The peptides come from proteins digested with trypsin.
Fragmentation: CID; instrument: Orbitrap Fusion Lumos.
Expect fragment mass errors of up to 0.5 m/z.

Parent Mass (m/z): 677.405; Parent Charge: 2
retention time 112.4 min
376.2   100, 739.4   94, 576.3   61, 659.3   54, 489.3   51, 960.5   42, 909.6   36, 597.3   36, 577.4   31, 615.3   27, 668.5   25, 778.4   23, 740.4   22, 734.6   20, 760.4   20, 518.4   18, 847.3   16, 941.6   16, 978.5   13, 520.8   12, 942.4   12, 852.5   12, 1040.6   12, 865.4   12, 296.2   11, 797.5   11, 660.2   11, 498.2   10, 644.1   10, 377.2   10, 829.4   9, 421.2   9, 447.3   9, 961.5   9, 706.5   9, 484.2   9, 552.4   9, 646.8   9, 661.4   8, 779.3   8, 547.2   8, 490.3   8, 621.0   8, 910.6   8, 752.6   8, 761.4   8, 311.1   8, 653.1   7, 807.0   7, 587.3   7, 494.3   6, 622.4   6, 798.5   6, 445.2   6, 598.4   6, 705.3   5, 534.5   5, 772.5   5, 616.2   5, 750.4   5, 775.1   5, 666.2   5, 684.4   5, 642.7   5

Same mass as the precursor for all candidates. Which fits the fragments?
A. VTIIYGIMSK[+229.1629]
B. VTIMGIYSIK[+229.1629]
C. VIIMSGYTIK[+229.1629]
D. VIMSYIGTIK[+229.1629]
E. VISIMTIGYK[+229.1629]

(B)

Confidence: high
What each peak is:
b3-H2O: 296.2
y1: 376.2
y1 iso1: 377.2
b4: 445.2
b5-H2O: 484.2
y2: 489.3
y2 iso1: 490.3
y7^2+: 520.8
y3: 576.3
y3 iso1: 577.4
a6: 587.3
b6-H2O: 597.3
b6-H2O iso1: 598.4
b6: 615.3
b6 iso1: 616.2
prec-H2O^2+: 668.5
y4: 739.4
y4 iso1: 740.4
a7: 750.4
b7-H2O: 760.4
b7: 778.4
b7 iso1: 779.3
b8-H2O: 847.3
y5: 852.5
b8: 865.4
y6: 909.6
y6 iso1: 910.6
b9-H2O: 960.5
b9-H2O iso1: 961.5
b9: 978.5
y7: 1040.6